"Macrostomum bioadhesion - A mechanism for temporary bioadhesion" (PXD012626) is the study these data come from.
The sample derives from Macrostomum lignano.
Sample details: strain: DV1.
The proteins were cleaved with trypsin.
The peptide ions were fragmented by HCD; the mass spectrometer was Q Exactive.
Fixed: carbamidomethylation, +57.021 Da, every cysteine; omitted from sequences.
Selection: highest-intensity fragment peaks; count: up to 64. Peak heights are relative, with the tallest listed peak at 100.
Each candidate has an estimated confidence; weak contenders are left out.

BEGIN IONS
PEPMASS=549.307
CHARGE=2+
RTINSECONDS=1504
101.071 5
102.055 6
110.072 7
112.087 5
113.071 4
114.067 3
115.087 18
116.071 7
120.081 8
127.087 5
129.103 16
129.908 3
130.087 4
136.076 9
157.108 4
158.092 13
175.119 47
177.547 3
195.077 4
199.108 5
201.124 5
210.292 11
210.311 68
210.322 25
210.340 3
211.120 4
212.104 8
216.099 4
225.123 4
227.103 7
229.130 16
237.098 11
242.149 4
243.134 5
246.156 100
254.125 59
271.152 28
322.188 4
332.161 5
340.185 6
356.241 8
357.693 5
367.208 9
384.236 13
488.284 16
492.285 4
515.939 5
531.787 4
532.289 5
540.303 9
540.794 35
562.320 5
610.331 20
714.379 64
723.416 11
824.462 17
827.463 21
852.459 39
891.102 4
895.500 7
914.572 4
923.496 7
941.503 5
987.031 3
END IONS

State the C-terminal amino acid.
R, arginine.

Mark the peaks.
mz,ion
246.156,y2
714.379,y6
254.125,b2-NH3
175.119,y1
852.459,b7
540.794,prec-NH3^2
271.152,b2
827.463,y7
610.331,b5
824.462,a7
229.130,y2-NH3
488.284,y4
158.092,y1-NH3
384.236,b3
723.416,b6
540.303,prec-H2O^2
367.208,b3-NH3
356.241,a3
895.500,a8
227.103,int PE
923.496,b8
102.055,immonium E
340.185,int IPE
112.087,immonium R-NH3
243.134,int EL
357.693,y6^2
199.108,int PE-CO
157.108,y1-H2O
225.123,int EL-H2O
492.285,y8^2

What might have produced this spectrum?
NRIPELEAR (confidence 99%)

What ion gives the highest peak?
The signal at m/z 246.156 corresponds to y2, namely the last 2 residues (AR), charge 1+.

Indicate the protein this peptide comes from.
IF rod domain-containing protein (BOX15_Mlig002432g2, A0A267DRI3), residues 377 to 385; it is shared, with other genes numbering 11.

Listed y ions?
y1, y2, y4, y6, y7 and y8.

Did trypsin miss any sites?
1, located after R2.